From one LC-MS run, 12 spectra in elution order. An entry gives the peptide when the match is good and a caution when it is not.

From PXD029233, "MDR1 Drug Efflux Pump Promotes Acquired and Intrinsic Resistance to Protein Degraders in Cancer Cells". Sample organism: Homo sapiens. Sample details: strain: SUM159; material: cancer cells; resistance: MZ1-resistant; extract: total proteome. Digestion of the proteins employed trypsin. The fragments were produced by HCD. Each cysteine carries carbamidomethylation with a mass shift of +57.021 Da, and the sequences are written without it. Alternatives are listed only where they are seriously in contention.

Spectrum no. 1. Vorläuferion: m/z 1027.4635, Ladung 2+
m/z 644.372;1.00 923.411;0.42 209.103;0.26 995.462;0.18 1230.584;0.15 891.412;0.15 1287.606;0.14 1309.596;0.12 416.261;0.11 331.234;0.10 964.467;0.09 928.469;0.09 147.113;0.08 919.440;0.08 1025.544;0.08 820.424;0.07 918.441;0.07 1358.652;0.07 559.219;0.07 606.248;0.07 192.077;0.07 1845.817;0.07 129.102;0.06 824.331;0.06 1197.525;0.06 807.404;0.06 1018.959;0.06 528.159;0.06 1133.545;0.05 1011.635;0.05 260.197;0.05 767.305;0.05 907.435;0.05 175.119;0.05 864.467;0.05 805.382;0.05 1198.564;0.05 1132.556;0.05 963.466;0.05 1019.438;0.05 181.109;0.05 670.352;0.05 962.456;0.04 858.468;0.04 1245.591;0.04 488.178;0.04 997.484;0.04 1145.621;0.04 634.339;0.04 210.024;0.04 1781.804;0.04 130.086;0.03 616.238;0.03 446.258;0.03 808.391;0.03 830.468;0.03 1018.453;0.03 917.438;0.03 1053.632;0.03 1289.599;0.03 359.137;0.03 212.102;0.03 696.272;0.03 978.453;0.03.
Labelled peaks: 147.113 is y(1) | 260.197 is y(2) | 331.234 is y(3) | 446.258 is y(4) | 634.339 is y(6) | 907.435 is y(9) | 1230.584 is y(12) | 1287.606 is y(13) | 1358.652 is y(14) | 1845.817 is y(18) | 923.411 is y(18)^2+ | 209.103 is b(2) | 696.272 is b(6) | 824.331 is b(8) | 129.102 is y(1)-H2O | 130.086 is y(1)-NH3 | 891.412 is y(18)-CH4SO^2+ | 181.109 is a(2) | 995.462 is prec-CH4SO^2+ | 359.137 is int(PNM[+15.9949]) | 488.178 is int(PNM[+15.9949]E) | 559.219 is int(PNM[+15.9949]EA) | 616.238 is int(PNM[+15.9949]EAG)
Leading candidate: AHPNM[+15.9949]EAGPPESGESTDALK (confidence 99%)
Calculated monoisotopic mass: 2052.9058 Da | Intensity explained: 41% | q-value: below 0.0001

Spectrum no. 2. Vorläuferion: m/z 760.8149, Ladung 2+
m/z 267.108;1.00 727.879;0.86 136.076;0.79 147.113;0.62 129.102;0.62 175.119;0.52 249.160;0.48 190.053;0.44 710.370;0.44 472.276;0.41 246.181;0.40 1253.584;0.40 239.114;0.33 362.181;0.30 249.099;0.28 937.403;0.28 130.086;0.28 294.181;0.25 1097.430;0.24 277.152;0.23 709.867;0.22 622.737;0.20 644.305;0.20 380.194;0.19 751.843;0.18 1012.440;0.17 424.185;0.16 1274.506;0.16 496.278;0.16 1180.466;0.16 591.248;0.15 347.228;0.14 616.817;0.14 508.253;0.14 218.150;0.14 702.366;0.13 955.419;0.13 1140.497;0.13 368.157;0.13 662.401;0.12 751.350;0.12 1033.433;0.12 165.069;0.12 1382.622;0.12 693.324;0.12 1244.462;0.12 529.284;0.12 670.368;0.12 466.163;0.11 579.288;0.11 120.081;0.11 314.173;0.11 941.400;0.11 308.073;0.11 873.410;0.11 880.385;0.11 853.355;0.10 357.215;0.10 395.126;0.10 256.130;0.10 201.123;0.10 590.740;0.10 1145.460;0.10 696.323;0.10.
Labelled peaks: 175.119 is y(1) | 880.385 is y(7) | 937.403 is y(8) | 1097.430 is y(9) | 1244.462 is y(10) | 622.737 is y(10)^2+ | 277.152 is b(2) | 424.185 is b(3) | 1033.433 is y(9)-CH4SO | 1180.466 is y(10)-CH4SO | 590.740 is y(10)-CH4SO^2+ | 249.160 is a(2) | 136.076 is immonium Y
Leading candidate: YIM[+15.9949]CGSDEM[+15.9949]NIR (confidence 90%)
Calculated monoisotopic mass: 1519.6105 Da | Intensity explained: 23% | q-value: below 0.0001
Probable second peptide in the scan: HELQANCYEEVK [z=2] - 147.113 is y(1) | 246.181 is y(2) | 267.108 is b(2) | 380.194 is b(3) | 508.253 is b(4) | 579.288 is b(5) | 693.324 is b(6) | 853.355 is b(7) | 941.400 is y(7) | 1012.440 is y(8) | 1140.497 is y(9) | 1145.460 is b(9) | 1253.584 is y(10) | 1274.506 is b(10) | 1382.622 is y(11)

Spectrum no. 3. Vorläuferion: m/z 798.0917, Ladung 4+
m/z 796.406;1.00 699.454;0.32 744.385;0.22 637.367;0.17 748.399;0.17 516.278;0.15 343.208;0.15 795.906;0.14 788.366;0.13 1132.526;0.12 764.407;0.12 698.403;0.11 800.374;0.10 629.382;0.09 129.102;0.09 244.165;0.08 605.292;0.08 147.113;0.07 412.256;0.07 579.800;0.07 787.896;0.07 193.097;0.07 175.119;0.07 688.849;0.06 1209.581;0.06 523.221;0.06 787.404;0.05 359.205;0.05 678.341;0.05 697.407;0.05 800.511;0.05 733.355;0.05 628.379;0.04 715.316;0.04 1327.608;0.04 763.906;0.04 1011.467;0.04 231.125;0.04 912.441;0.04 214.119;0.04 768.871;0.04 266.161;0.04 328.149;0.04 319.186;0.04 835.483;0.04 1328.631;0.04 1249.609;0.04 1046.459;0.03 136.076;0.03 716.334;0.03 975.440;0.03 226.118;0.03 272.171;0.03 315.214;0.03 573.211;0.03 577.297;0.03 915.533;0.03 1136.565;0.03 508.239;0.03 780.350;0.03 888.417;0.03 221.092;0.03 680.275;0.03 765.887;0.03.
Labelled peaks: 147.113 is y(1) | 244.165 is y(2) | 412.256 is y(4) | 637.367 is y(6) | 319.186 is y(6)^2+ | 1011.467 is y(10) | 1209.581 is y(12) | 605.292 is y(12)^2+ | 768.871 is y(15)^2+ | 343.208 is b(3) | 715.316 is b(6) | 523.221 is b(9)^2+ | 680.275 is b(12)^2+ | 129.102 is y(1)-H2O | 315.214 is a(3)
Leading candidate: RSVPCDSNEANEM[+15.9949]M[+15.9949]PETPTGDSDPQPAPK (confidence 90%)
Calculated monoisotopic mass: 3188.3333 Da | Intensity explained: 20% | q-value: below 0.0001

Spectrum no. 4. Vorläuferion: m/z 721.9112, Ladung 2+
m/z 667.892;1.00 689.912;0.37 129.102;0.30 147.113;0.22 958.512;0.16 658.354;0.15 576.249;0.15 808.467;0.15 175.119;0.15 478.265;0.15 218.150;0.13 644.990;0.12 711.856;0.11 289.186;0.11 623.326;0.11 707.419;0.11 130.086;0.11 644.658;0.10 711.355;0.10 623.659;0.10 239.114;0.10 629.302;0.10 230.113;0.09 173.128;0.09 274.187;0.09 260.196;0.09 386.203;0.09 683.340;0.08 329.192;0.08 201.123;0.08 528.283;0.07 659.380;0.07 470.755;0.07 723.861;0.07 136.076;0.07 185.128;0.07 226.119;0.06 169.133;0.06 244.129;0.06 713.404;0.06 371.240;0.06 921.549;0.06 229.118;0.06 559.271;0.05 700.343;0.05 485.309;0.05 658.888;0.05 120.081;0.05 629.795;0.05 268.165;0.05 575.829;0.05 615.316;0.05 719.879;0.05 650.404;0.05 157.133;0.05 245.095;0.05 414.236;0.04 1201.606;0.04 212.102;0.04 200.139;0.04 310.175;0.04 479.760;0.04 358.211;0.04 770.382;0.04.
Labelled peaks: 147.113 is y(1) | 218.150 is y(2) | 289.186 is y(3) | 485.309 is y(5) | 958.512 is b(8) | 479.760 is b(8)^2+ | 528.283 is b(9)^2+ | 129.102 is y(1)-H2O | 130.086 is y(1)-NH3 | 200.139 is y(2)-H2O | 201.123 is y(2)-NH3 | 470.755 is b(8)-H2O^2+ | 689.912 is prec-CH4SO^2+
Leading candidate: RNVM[+15.9949]ILTNPVAAK (confidence 90%)
Calculated monoisotopic mass: 1441.8075 Da | Intensity explained: 27% | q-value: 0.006

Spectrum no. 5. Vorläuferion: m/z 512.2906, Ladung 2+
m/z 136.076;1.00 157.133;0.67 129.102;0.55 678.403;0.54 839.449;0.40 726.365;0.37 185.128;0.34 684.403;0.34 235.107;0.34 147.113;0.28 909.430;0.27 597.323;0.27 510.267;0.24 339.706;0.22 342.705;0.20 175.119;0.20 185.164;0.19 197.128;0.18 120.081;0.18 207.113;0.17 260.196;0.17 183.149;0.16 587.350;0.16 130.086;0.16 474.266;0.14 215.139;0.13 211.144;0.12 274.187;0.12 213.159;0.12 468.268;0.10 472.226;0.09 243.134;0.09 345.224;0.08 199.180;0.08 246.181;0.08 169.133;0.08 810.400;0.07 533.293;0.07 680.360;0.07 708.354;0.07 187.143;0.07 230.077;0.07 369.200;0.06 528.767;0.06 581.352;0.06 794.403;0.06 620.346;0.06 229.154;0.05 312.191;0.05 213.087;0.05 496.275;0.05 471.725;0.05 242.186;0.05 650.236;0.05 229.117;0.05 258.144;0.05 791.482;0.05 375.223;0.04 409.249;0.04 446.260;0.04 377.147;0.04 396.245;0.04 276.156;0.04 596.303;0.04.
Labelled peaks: 147.113 is y(1) | 246.181 is y(2) | 496.275 is y(4) | 597.323 is y(5) | 726.365 is y(6) | 839.449 is y(7) | 185.128 is b(2) | 129.102 is y(1)-H2O | 130.086 is y(1)-NH3 | 229.154 is y(2)-NH3 | 708.354 is y(6)-H2O | 157.133 is a(2) | 136.076 is immonium Y
Leading candidate: ALIETSYVK (confidence 99%)
Calculated monoisotopic mass: 1022.5648 Da | Intensity explained: 42% | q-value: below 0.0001

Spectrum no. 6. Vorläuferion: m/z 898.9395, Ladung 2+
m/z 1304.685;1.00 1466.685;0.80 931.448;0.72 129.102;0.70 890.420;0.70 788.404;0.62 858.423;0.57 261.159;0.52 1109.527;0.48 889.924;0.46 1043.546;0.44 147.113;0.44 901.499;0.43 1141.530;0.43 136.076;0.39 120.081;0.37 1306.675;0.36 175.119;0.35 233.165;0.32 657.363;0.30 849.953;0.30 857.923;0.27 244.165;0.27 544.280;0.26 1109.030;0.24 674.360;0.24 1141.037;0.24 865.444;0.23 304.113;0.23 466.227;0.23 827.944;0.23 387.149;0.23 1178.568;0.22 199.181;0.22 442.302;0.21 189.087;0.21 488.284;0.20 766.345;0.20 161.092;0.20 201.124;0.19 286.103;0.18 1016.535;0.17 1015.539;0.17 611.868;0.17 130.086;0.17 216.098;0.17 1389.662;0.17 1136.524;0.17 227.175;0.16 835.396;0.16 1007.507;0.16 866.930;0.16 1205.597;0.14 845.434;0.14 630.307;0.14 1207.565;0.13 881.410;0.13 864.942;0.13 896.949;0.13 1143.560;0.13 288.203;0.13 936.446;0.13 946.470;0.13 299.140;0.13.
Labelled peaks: 175.119 is y(1) | 835.396 is y(7) | 936.446 is y(8) | 1136.524 is y(10) | 1207.565 is y(11) | 1143.560 is y(11)-CH4SO | 866.930 is prec-CH4SO^2+ | 889.924 is prec-H2O^2+ | 890.420 is prec-NH3^2+ | 120.081 is immonium F
Leading candidate: QGKFEAAETLEEAAM[+15.9949]R (confidence 90%)
Calculated monoisotopic mass: 1795.8411 Da | Intensity explained: 15% | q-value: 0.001

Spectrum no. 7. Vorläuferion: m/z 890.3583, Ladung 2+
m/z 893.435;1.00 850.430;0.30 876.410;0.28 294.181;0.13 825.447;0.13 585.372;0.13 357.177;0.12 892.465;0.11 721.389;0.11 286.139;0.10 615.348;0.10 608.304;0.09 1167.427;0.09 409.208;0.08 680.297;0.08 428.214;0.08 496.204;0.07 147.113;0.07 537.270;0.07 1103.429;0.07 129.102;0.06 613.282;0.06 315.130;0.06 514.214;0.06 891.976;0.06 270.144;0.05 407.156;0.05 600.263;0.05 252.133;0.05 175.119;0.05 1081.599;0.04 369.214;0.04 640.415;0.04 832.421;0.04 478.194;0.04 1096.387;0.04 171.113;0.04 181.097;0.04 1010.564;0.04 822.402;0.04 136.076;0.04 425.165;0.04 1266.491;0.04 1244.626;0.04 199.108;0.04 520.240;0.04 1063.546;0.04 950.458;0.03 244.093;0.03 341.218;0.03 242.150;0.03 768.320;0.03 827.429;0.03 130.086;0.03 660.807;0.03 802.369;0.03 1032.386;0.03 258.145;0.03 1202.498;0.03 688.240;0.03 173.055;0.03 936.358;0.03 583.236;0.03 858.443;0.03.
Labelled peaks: 147.113 is y(1) | 688.240 is y(5) | 936.358 is y(7) | 1096.387 is y(8) | 1167.427 is y(9) | 1266.491 is y(10) | 768.320 is y(13)^2+ | 514.214 is b(5) | 613.282 is b(6) | 129.102 is y(1)-H2O | 130.086 is y(1)-NH3 | 1032.386 is y(8)-CH4SO | 1103.429 is y(9)-CH4SO | 1202.498 is y(10)-CH4SO | 425.165 is b(4)-H2O | 496.204 is b(5)-H2O
Leading candidate: EDPTAVACTFSCM[+15.9949]M[+15.9949]K (confidence 90%)
Calculated monoisotopic mass: 1778.6984 Da | Intensity explained: 16% | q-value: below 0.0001

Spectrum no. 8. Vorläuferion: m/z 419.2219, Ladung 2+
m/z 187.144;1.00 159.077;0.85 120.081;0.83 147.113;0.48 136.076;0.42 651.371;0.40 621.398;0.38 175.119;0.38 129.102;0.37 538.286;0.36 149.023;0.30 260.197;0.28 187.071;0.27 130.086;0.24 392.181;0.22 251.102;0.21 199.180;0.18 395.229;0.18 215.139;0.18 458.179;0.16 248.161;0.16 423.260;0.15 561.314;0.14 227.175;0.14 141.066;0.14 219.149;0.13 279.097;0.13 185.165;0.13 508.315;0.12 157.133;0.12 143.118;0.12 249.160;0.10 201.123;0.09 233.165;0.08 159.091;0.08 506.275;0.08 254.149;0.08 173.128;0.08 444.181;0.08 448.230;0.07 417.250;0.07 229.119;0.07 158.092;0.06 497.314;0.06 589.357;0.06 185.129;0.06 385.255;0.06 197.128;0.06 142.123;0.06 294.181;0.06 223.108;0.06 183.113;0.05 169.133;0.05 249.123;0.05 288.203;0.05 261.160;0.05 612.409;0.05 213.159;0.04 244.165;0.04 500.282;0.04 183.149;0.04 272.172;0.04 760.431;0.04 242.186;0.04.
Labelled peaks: 147.113 is y(1) | 260.197 is y(2) | 423.260 is y(3) | 538.286 is y(4) | 651.371 is y(5) | 187.071 is b(2) | 129.102 is y(1)-H2O | 130.086 is y(1)-NH3 | 242.186 is y(2)-H2O | 159.077 is a(2) | 392.181 is int(LDY) | 136.076 is immonium Y
Leading candidate: DALDYLK (confidence 99%)
Calculated monoisotopic mass: 836.4280 Da | Intensity explained: 36% | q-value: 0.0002

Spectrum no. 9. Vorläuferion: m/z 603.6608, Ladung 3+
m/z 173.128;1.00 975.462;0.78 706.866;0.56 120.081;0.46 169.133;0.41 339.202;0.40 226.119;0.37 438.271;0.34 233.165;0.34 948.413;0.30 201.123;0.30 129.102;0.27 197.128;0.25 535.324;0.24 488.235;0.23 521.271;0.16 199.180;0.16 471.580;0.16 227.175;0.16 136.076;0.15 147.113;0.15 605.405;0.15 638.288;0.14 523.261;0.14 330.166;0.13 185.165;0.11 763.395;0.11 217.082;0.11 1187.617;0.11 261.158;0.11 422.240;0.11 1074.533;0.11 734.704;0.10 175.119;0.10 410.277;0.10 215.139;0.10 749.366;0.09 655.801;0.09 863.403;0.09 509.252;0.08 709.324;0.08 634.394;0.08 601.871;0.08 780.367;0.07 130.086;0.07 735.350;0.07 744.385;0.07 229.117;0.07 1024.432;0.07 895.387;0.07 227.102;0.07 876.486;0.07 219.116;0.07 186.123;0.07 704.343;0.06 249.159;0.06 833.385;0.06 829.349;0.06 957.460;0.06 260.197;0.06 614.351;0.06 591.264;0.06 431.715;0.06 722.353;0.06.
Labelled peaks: 147.113 is y(1) | 749.366 is y(6) | 975.462 is y(8) | 488.235 is y(8)^2+ | 1074.533 is y(9) | 1187.617 is y(10) | 706.866 is y(12)^2+ | 201.123 is b(2) | 129.102 is y(1)-H2O | 130.086 is y(1)-NH3 | 957.460 is y(8)-H2O | 173.128 is a(2) | 339.202 is int(PQL) | 422.240 is int(PVPQ) | 438.271 is int(VPQL) | 535.324 is int(PVPQL) | 634.394 is int(PVPQLV)
Leading candidate: SLPVPQLVPETEDEKK (confidence 90%)
Calculated monoisotopic mass: 1807.9567 Da | Intensity explained: 45% | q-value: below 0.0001
Probable second peptide in the scan: TDLLLEPYNK [z=2] - 217.082 is b(2) | 261.158 is y(2) | 330.166 is b(3) | 521.271 is y(4) | 763.395 is y(6) | 876.486 is y(7)

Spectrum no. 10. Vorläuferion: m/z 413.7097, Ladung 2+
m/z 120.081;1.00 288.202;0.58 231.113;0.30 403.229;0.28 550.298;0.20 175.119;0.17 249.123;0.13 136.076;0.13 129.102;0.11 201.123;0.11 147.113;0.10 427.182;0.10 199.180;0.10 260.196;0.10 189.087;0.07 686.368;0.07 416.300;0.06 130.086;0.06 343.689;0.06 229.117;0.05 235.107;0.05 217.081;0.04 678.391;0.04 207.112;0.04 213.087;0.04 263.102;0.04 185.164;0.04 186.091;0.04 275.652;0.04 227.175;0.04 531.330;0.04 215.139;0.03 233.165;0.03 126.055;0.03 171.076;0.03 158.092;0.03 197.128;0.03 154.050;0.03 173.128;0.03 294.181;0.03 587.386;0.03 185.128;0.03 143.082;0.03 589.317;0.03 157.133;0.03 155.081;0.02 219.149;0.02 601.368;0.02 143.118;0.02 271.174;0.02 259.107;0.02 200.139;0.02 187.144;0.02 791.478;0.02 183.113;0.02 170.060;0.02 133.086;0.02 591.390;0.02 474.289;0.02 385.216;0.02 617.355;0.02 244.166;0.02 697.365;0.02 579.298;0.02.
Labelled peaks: 147.113 is y(1) | 201.123 is b(2) | 129.102 is y(1)-H2O | 130.086 is y(1)-NH3 | 183.113 is b(2)-H2O | 173.128 is a(2) | 120.081 is immonium F
Leading candidate: LSGQFM[+15.9949]K (confidence 35%)

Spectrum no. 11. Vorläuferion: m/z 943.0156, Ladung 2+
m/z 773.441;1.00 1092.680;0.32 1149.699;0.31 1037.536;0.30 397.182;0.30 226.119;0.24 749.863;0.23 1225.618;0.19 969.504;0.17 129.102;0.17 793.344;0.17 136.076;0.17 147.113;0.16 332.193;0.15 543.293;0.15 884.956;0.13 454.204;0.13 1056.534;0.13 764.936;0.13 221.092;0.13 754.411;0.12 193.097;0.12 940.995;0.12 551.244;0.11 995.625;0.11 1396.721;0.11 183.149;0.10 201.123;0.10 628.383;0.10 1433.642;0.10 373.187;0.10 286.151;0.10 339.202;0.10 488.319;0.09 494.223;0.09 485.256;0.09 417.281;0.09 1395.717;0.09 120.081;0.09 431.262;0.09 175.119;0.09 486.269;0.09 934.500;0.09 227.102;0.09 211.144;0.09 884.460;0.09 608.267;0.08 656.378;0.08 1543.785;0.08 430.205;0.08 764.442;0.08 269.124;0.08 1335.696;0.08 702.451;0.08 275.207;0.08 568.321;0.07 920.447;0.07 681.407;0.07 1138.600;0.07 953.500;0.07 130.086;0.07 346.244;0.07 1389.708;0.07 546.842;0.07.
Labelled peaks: 147.113 is y(1) | 275.207 is y(2) | 346.244 is y(3) | 417.281 is y(4) | 488.319 is y(5) | 702.451 is y(7) | 995.625 is y(10) | 1092.680 is y(11) | 546.842 is y(11)^2+ | 1149.699 is y(12) | 773.441 is y(17)^2+ | 494.223 is b(5) | 551.244 is b(6) | 608.267 is b(7) | 793.344 is b(9) | 129.102 is y(1)-H2O | 130.086 is y(1)-NH3 | 764.442 is y(17)-H2O^2+ | 934.500 is prec-NH3^2+ | 269.124 is int(PGGG) | 397.182 is int(PGGGQ) | 454.204 is int(PGGGQG)
Leading candidate: [-17.0265]-QLDPGGGQGPPPVTLAAAKK (confidence 99%)
Calculated monoisotopic mass: 1884.0105 Da | Intensity explained: 44% | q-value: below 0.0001

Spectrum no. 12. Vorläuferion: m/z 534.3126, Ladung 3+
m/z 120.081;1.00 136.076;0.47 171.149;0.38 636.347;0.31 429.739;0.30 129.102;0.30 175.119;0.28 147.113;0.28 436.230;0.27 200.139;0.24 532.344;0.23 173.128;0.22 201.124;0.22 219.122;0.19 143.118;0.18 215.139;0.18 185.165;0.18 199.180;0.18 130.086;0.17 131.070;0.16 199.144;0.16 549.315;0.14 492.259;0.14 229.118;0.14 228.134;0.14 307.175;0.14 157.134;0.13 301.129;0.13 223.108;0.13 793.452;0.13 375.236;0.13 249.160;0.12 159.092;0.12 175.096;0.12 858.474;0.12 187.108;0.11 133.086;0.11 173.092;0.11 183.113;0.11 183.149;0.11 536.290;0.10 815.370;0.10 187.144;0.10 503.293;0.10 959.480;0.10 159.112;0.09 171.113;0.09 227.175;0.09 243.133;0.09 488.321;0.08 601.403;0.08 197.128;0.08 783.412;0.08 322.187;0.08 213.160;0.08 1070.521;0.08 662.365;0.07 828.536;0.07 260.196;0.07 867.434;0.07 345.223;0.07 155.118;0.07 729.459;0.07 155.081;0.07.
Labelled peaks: 175.119 is y(1) | 375.236 is y(3) | 488.321 is y(4) | 601.403 is y(5) | 228.134 is b(2) | 200.139 is a(2)
Leading candidate: QVINSGKICLLSLR (confidence 90%)
Calculated monoisotopic mass: 1599.9130 Da | Intensity explained: 9% | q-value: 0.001
Probable second peptide in the scan: NLYHSEAFSINFR [z=3] - 322.187 is y(2) | 436.230 is y(3) | 549.315 is y(4) | 636.347 is y(5) | 783.412 is y(6) | 815.370 is b(7) | 1070.521 is y(9)